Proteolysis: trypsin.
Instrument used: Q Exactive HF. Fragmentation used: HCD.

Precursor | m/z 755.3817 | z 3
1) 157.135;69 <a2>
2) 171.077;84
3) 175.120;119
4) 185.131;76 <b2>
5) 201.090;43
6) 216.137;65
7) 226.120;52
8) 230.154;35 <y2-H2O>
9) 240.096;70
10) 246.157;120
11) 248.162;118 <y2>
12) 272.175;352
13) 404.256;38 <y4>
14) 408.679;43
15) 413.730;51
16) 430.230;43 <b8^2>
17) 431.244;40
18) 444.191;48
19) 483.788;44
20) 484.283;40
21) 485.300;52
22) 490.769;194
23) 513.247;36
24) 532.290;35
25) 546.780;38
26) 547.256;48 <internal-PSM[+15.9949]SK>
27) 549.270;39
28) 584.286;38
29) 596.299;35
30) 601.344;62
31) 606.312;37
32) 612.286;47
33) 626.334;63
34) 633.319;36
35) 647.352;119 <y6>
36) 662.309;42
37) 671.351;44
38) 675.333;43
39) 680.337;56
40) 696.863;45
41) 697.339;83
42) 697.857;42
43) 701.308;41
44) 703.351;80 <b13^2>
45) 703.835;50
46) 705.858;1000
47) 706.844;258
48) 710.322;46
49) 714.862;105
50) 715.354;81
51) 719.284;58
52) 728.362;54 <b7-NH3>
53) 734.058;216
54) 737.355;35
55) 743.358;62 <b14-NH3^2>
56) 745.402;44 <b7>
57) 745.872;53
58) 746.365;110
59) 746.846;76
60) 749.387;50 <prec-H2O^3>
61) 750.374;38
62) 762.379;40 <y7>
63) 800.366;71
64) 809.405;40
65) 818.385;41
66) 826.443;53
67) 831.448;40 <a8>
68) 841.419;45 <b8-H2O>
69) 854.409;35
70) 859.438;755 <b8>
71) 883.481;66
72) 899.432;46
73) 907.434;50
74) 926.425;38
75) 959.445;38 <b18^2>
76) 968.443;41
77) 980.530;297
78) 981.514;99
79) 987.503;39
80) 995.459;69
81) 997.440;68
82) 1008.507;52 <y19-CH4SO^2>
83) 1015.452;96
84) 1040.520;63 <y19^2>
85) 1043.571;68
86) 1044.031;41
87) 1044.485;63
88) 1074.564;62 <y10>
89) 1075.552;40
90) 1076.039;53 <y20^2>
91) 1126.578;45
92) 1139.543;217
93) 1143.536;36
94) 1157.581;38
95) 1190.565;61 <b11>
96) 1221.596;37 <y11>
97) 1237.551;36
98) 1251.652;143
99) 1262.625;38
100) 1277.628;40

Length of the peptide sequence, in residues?
The peptide has 21 residues.

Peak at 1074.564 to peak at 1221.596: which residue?
They sit 147.032 apart, and that matches methionine (M) with oxidation (residue mass 147.035).

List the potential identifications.
IASGRPYNPSM[+15.9949]SKPDGWGVTK (confidence 99%)